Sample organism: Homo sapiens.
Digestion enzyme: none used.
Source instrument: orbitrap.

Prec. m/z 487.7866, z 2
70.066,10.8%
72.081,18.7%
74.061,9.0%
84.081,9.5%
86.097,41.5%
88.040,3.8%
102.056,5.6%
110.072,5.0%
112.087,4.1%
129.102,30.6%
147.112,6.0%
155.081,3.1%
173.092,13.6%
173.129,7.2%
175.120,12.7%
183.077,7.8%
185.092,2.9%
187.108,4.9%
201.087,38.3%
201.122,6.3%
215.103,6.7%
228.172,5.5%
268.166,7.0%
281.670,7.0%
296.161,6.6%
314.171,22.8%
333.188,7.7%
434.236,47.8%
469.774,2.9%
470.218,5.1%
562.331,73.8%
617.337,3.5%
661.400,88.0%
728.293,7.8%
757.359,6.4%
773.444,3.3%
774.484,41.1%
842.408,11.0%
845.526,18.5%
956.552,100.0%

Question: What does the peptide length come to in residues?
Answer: It contains 9 residues.

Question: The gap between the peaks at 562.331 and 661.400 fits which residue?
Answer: Gap of 99.069 observed, consistent with residue mass 99.068 for valine (V).

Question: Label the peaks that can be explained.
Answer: y1 +R (175.12), y3 +AS (333.19), y4 +T (434.24), y5 +K (562.33), y5^2 (281.67), y6 +V (661.40), y7 +I (774.48), y8 +A (845.53), b2 +EA (201.09), b3 +I (314.17), b2-18 (183.08), b3-18 (296.16), a1 (102.06), a2 (173.09), int. VK (228.17), imm V (72.08), imm T (74.06), imm K-17 (84.08), imm L/I (86.10), imm R-17 (112.09)

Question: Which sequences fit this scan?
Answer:
1. EAIVKTASR, probability 99%

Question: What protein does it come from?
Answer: Phosphatidylinositol 3,4,5-trisphosphate 5-phosphatase 2 (INPPL1, O15357), residues 754 to 762.

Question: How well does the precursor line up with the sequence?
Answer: The expected m/z is 487.7851, making the error +3.1 ppm.